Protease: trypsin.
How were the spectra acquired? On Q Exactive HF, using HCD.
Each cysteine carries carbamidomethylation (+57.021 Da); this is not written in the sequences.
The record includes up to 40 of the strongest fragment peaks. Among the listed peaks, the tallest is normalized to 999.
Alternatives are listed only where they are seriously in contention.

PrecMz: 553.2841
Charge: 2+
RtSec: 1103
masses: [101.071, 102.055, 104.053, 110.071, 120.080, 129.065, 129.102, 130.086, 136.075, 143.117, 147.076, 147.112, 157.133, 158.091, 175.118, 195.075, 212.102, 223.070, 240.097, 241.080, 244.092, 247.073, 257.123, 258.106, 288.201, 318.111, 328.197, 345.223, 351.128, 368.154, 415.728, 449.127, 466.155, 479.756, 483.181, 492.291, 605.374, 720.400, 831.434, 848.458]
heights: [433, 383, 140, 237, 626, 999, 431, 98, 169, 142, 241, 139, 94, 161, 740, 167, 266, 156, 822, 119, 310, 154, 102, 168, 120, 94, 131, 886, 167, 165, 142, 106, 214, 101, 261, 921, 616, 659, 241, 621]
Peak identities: immonium Q = 101.07 | a1 = 102.06 | immonium F = 120.08 | y1-NH3 = 158.09 | y1 = 175.12 | b2-H2O = 240.10 | b2-NH3 = 241.08 | internal-QD = 244.09 | internal-QQ = 257.12 | b2 = 258.11 | y2 = 288.20 | y3-NH3 = 328.20 | y3 = 345.22 | b3-H2O = 368.15 | y7-H2O++ = 415.73 | y8-H2O++ = 479.76 | b4-H2O = 483.18 | y4 = 492.29 | y5 = 605.37 | y6 = 720.40 | y7-NH3 = 831.43 | y7 = 848.46
Suggested sequence: EQQDLFGLR (very strong)
Calculated mass: 1104.5564 Da; Backbone bonds with an ion: 7 of 8